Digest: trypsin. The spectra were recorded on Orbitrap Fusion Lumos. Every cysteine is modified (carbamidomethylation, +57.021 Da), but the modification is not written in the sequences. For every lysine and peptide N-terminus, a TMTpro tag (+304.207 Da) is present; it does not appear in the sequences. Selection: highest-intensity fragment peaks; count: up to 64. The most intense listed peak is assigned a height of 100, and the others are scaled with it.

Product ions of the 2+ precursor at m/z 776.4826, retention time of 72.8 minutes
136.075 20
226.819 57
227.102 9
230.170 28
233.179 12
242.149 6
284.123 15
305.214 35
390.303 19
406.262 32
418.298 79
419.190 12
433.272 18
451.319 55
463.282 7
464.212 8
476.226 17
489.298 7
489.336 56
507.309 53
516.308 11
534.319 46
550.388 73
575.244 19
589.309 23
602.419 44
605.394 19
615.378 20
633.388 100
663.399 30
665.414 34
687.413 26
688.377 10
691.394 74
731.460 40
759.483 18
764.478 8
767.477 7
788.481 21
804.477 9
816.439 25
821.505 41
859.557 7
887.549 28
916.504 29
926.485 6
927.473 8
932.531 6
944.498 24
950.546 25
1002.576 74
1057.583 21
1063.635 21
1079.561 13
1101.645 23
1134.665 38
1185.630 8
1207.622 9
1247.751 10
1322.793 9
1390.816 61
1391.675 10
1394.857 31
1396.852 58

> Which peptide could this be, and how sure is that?
1) LALEGVDVK - almost certain, 99%

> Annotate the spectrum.
* 451.319 = y1
* 550.388 = y2
* 665.414 = y3
* 764.478 = y4
* 821.505 = y5
* 950.546 = y6
* 1063.635 = y7
* 1134.665 = y8
* 418.298 = b1
* 489.336 = b2
* 602.419 = b3
* 731.460 = b4
* 788.481 = b5
* 887.549 = b6
* 1002.576 = b7
* 1101.645 = b8
* 804.477 = y5-17
* 932.531 = y6-18
* 390.303 = a1
* 859.557 = a6
* 767.477 = precursor-18^2
* 305.214 = tag ion

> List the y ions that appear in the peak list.
y1, y2, y3, y4, y5, y6, y7 and y8.

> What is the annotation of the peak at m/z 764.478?
mz=764.478; ion=y4; description=the last 4 residues (VDVK), charge 1+